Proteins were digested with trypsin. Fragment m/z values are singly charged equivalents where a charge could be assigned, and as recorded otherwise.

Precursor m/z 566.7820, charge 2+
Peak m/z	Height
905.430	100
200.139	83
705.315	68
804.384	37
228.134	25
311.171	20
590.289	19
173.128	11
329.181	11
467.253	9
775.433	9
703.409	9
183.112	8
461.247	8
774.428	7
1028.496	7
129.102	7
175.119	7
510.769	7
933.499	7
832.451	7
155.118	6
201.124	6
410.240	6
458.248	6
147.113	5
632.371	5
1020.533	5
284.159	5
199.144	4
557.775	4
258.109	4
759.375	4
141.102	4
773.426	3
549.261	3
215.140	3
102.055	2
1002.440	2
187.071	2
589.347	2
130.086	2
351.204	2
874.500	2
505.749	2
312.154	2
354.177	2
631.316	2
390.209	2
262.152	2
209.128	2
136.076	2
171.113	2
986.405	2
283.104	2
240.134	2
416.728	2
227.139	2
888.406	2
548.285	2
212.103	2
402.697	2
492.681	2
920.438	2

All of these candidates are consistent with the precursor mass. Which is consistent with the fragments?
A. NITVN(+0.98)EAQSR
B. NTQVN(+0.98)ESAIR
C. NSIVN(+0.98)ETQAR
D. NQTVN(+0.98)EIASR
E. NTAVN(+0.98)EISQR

A, which is NITVN(+0.98)EAQSR.

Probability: 99%
Labelled peaks:
905.430: y8
200.139: a2
705.315: y6
804.384: y7
228.134: b2
311.171: b3-H2O
590.289: y5
173.128: internal TV-CO
329.181: b3
183.112: internal TV-H2O
461.247: y4
175.119: y1
201.124: internal TV
410.240: b4-H2O
557.775: p-H2O^2
215.140: internal IT
102.055: E immonium
312.154: b3-NH3
390.209: y3
262.152: y2
888.406: y8-NH3
402.697: y7^2